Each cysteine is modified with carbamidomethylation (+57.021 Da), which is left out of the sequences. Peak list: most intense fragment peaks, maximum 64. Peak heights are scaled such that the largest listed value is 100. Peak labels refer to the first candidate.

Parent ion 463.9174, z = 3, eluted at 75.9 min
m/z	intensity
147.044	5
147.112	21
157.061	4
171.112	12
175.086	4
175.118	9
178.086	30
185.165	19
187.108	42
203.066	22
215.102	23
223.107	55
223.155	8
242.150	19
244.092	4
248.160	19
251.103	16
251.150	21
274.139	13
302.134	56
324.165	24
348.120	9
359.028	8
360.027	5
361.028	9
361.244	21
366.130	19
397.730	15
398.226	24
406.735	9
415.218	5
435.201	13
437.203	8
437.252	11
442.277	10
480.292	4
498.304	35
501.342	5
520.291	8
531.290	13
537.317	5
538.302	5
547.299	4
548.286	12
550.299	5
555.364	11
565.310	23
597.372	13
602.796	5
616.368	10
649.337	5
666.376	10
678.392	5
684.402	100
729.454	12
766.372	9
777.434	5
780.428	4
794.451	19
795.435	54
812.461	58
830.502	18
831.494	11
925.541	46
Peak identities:
y1 +K 147.112
y2 +T 248.160
y3 +L 361.244
y4 +H 498.304
y5 +V 597.372
y6 +S 684.402
y7 +Q 812.461
y7^2 406.735
y8 +I 925.541
b2 +YS 251.103
b3 +D 366.130
y4-18 480.292
y7-18 794.451
y7-17 795.435
y7-18^2 397.730
y7-17^2 398.226
b3-18 348.120
a2 223.107
int. SV 187.108
int. SD 203.066
int. DV 215.102
int. HL-28 223.155
int. IQ 242.150
int. HL 251.150
int. SDV 302.134
int. SVH 324.165
int. SDVI 415.218
int. SVHL 437.252
Ranked matches: {"YSDVIQSVHLTK": "very strong"}
Mods: none
Elemental formula: C62H100N16O20
Calculated mass: 1388.7300 Da
Precursor mass error: +0.3 ppm
Intensity explained: 69%
Bond coverage: 10 of 11
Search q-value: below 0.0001
Source protein: Flagellum-specific ATP synthase (fliI, Q6MHY3)
Organism: Bdellovibrio bacteriovorus
Measured neutral mass: 1388.730 Da

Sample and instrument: Sample details: organism: Bdellovibrio bacteriovorus; material: cells; extract: whole cell extract; method: Q Exactive, HCD, 120 min gradient. Protease used: trypsin. Acquired with HCD fragmentation.